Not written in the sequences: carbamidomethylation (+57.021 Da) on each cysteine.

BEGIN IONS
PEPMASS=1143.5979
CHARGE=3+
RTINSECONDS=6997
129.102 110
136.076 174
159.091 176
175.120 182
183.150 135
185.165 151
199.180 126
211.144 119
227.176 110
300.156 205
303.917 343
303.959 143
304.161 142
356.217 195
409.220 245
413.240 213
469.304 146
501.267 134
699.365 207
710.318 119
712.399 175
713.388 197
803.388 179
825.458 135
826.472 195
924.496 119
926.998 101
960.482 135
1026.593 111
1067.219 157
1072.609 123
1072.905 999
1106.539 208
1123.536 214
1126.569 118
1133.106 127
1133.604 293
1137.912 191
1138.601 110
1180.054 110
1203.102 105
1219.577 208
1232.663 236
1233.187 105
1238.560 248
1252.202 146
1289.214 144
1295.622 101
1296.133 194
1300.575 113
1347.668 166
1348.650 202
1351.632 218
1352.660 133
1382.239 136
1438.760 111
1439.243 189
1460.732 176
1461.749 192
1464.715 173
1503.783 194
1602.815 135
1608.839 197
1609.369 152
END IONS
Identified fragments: 175.120 = y1 +R | 409.220 = y3 +YA | 710.318 = y5 +WD | 960.482 = y7 +HL | 1123.536 = y8 +Y | 1238.560 = y9 +D | 1351.632 = y10 +L | 1464.715 = y11 +L | 1295.622 = y22++ | 227.176 = b2 +LL | 356.217 = b3 +E | 469.304 = b4 +L | 924.496 = b17-H2O++ | 199.180 = a2 | 1137.912 = precursor-NH3+++ | 136.076 = immonium Y | 159.091 = immonium W | 1296.133 = y22++ 13C
Proposed sequence: LLELLEKGENSPVEINSVLLDYHLWDYAR - very likely, 90%
Modified residues: none; Elemental formula: C157H242N38O48; Monoisotopic mass: 3427.7664 Da; Error: +1.6 ppm; Matched intensity: 27%; Cleavages seen: 12 of 28; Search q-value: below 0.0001; Protein's organism: Mus musculus; Neutral mass: 3427.772 Da

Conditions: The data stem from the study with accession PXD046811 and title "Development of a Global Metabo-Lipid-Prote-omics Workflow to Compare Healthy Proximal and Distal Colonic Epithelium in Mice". In terms of species, the sample is from Mus musculus. Conditions of this sample: genotype: wild type; health: healthy. Protease: trypsin. The fragmentation method was HCD, and the measurements were made on Q Exactive HF-X.